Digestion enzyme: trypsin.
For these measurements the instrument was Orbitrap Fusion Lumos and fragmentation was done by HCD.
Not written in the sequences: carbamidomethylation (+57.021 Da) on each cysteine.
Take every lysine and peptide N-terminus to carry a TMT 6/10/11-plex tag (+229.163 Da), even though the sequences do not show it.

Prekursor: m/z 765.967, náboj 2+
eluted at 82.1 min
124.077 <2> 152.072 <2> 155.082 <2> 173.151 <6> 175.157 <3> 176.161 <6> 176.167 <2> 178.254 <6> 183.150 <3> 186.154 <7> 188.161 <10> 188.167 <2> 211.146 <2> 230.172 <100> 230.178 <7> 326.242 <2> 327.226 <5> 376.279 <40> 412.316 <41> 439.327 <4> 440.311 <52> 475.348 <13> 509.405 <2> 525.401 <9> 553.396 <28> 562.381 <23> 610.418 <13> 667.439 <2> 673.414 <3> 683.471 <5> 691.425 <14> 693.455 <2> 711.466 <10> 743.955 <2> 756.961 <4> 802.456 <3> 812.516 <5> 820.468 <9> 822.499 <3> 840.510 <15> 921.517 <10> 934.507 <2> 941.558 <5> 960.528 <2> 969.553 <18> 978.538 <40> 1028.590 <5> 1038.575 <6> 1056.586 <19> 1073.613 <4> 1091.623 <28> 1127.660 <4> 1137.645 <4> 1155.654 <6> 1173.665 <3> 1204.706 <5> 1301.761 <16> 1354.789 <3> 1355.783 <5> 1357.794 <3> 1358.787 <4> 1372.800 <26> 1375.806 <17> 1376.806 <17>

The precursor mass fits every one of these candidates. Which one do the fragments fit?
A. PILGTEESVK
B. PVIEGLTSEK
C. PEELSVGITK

A, that is, PILGTEESVK. Matched ions (b and y): 18 for A, 4 for B and 4 for C.

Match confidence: 99%
Explained peaks: {"y1": 376.279, "y2": 475.348, "y3": 562.381, "y4": 691.425, "y5": 820.468, "y6": 921.517, "y7": 978.538, "y8": 1091.623, "y9": 1204.706, "b1": 327.226, "b2": 440.311, "b3": 553.396, "b4": 610.418, "b5": 711.466, "b6": 840.510, "b7": 969.553, "b8": 1056.586, "b9": 1155.654, "y4-H2O": 673.414, "y5-H2O": 802.456, "y7-H2O": 960.528, "y8-H2O": 1073.613, "b5-H2O": 693.455, "b6-H2O": 822.499, "b8-H2O": 1038.575, "b9-H2O": 1137.645, "a2": 412.316, "a3": 525.401, "a5": 683.471, "a6": 812.516, "a7": 941.558, "a8": 1028.590, "a9": 1127.660, "parent-H2O 2+": 756.961, "whole tag": 230.172}